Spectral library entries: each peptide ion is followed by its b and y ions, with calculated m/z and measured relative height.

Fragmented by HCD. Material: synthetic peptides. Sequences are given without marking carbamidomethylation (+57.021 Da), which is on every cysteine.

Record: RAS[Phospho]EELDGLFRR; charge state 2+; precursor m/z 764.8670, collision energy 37
881.340|4 b7
648.394|35 y5
228.146|14 b2
175.119|100 y1

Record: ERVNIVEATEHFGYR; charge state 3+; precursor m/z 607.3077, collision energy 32
1208.569|7 y10
1141.585|50 b10
1109.501|46 y9
1012.542|14 b9
980.458|39 y8
909.421|43 y7
840.457|57 b7
808.374|36 y6
741.870|7 b13^2+
713.360|4 b12^2+
711.415|50 b6
679.331|71 y5
639.826|11 b11^2+
612.346|100 b5
604.788|11 y10^2+
555.254|11 y9^2+
542.272|89 y4
506.775|7 b9^2+
499.262|36 b4
490.733|32 y8^2+
455.214|18 y7^2+
420.732|11 b7^2+
404.690|11 y6^2+
395.204|43 y3
356.211|11 b6^2+
340.169|57 y5^2+
338.182|7 y2
175.119|29 y1

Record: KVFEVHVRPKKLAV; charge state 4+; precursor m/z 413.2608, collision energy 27
811.551|2 y7
711.933|79 y12^2+
655.450|5 y6
638.398|84 y11^2+
610.867|5 b10^2+
603.350|7 b5
573.877|42 y10^2+
524.343|81 y9^2+
511.652|21 b13^3+
507.980|77 y13^3+
504.282|14 b4
487.973|7 b12^3+
474.958|100 y12^3+
455.813|63 y8^2+
425.935|5 y11^3+
406.279|12 y7^2+
382.921|72 y10^3+
375.239|5 b3
370.708|2 b6^2+
349.898|40 y9^3+
328.229|2 y6^2+
228.171|5 b2
189.123|14 y2
118.086|40 y1

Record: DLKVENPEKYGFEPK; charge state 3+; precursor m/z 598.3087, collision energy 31
1208.595|6 y10
1094.552|3 y9
1053.557|6 b9
925.463|3 b8
839.446|2 y14^2+
782.904|26 y13^2+
775.380|3 b13^2+
740.361|100 y6
718.856|6 y12^2+
669.322|2 y11^2+
608.814|1 b10^2+
604.801|59 y10^2+
585.324|73 b5
577.298|76 y5
547.779|5 y9^2+
527.282|5 b9^2+
520.277|8 y4
463.235|6 b8^2+
456.282|24 b4
434.732|3 y7^2+
373.208|5 y3
370.684|4 y6^2+
357.213|16 b3
244.166|94 y2
229.118|9 b2
147.113|10 y1

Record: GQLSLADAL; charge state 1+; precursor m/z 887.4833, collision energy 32
756.389|12 b8
702.403|3 y7
685.352|9 b7
589.319|6 y6
570.325|19 b6
502.287|7 y5
499.287|16 b5
389.203|5 y4
386.203|39 b4
318.166|9 y3
299.171|56 b3
203.139|8 y2
186.087|100 b2
132.102|3 y1

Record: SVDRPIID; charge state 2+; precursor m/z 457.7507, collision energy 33
827.462|3 y7
781.457|10 b7
728.394|78 y6
668.373|100 b6
613.367|14 y5
555.289|5 b5
458.236|44 b4
334.690|3 b6^2+
278.148|11 b5^2+
247.129|13 y2
229.622|2 b4^2+
187.108|17 b2
134.045|17 y1

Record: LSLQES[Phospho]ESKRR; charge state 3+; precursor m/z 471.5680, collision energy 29
650.306|44 y10^2+
606.790|30 y9^2+
571.309|78 b5
541.742|13 b9^2+
442.266|100 b4
338.198|5 y5^2+
273.677|4 y4^2+
201.123|21 b2
175.119|16 y1

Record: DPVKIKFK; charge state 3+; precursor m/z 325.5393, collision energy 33
762.524|13 y6
663.455|48 y5
535.360|77 y4
430.292|25 y7^2+
422.276|48 y3
381.765|49 y6^2+
332.231|35 y5^2+
312.155|3 b3
294.181|100 y2
268.184|8 y4^2+
213.087|10 b2
211.642|4 y3^2+
147.113|65 y1

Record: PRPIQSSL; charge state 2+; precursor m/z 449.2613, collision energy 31
800.462|6 y7
766.421|36 b7
679.389|47 b6
644.361|12 y6
592.357|100 b5
464.298|74 b4
434.225|5 y4
383.714|5 b7^2+
351.214|3 b3
340.198|19 b6^2+
306.166|7 y3
296.682|53 b5^2+
254.161|76 b2
232.653|6 b4^2+
219.134|60 y2
132.102|65 y1

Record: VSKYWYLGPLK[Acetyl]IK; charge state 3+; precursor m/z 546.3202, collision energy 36
1322.751|2 y10
1159.687|6 y9
973.608|10 y8
827.409|19 b6
810.545|30 y7
697.461|100 y6
664.345|10 b5
640.439|48 y5
543.386|37 y4
478.266|11 b4
430.302|42 y3
349.234|5 y6^2+
320.723|36 y5^2+
315.203|2 b3
260.197|13 y2
187.108|3 b2
147.113|7 y1

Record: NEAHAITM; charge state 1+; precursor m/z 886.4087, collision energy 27
737.358|27 b7
643.323|11 y6
636.310|90 b6
572.286|20 y5
523.226|100 b5
452.189|40 b4
315.130|3 b3
251.106|2 y2
244.093|2 b2